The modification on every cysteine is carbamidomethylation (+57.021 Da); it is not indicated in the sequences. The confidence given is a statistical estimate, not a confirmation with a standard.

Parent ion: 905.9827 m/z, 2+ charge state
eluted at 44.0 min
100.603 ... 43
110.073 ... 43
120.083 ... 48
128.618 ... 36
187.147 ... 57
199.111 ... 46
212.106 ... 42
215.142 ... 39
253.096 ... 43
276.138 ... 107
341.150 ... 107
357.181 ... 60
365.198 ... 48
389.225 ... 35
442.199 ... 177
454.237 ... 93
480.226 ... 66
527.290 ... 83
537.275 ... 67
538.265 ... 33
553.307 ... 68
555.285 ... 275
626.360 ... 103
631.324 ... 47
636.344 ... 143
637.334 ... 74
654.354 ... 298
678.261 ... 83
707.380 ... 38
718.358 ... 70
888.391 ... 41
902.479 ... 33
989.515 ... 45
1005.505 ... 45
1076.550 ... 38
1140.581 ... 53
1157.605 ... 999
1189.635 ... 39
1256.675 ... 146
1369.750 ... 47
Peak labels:
631.32  y6
718.36  y7 +S
902.48  y9 +AL
989.52  y10 +S
1157.61  y12 +PA
1256.68  y13 +V
1369.75  y14 +L
199.11  b2 +TP
442.20  b4 +NE
555.29  b5 +L
654.35  b6 +V
1140.58  y12-NH3
537.28  b5-H2O
636.34  b6-H2O
637.33  b6-NH3
527.29  a5
626.36  a6
212.11  internal-PN
341.15  internal-PNE
357.18  internal-NEL
454.24  internal-PNEL
553.31  internal-PNELV
Shortlist:
- TPNELVPASALSGGNQQK, 0.90
Formula: C76H127N23O28; Monoisotopic mass: 1809.9221 Da; Mass error: +15.9 ppm; Intensity explained: 78%; Backbone bonds with an ion: 8 of 17

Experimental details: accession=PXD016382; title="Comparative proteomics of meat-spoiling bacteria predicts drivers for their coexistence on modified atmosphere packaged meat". Conditions of this sample: material: bacterial cells; medium: meat simulation medium; time: exponential growth phase. Digestion of the proteins employed trypsin. Fragment spectra were generated by HCD and measured on Q Exactive HF-X.